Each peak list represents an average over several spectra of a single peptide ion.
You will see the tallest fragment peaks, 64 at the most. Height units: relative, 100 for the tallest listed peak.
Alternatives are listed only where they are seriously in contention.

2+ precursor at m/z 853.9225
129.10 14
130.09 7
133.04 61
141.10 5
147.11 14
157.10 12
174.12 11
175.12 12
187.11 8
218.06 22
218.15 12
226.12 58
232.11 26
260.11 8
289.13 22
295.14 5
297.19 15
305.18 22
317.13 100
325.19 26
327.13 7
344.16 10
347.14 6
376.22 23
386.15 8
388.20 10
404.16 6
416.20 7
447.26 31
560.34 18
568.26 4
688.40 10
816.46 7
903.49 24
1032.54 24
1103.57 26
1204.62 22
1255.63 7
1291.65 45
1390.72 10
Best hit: VGC(cam)VSTAESQQLAASAK 99%
Chemical formula: C69H119N21O27S | Theoretical neutral mass: 1705.8305 Da | Share of listed intensity explained: 79% | Backbone bonds with an ion: 15 of 16 | From protein: N-acetylneuraminate lyase (nanA, P0A6L4)
Ion assignments:
317.13 → b3
133.04 → imm(C(cam))
1291.65 → y13
447.26 → y5
232.11 → int(C(cam)V-28)
1103.57 → y11
1032.54 → y10
903.49 → y9
376.22 → y4
289.13 → a3
1204.62 → y12
218.06 → int(GC(cam))
305.18 → y3
560.34 → y6
147.11 → y1
129.10 → a2
157.10 → b2
218.15 → y2
688.40 → y7
388.20 → a4
1390.72 → y14
344.16 → int(SQQ)
187.11 → int(VS)
260.11 → int(C(cam)V)
416.20 → b4
130.09 → y1-17
816.46 → y8
347.14 → int(C(cam)VS)
404.16 → int(GC(cam)VS)

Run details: The biological source of the sample is Escherichia coli. The technique used to fragment the peptides was HCD.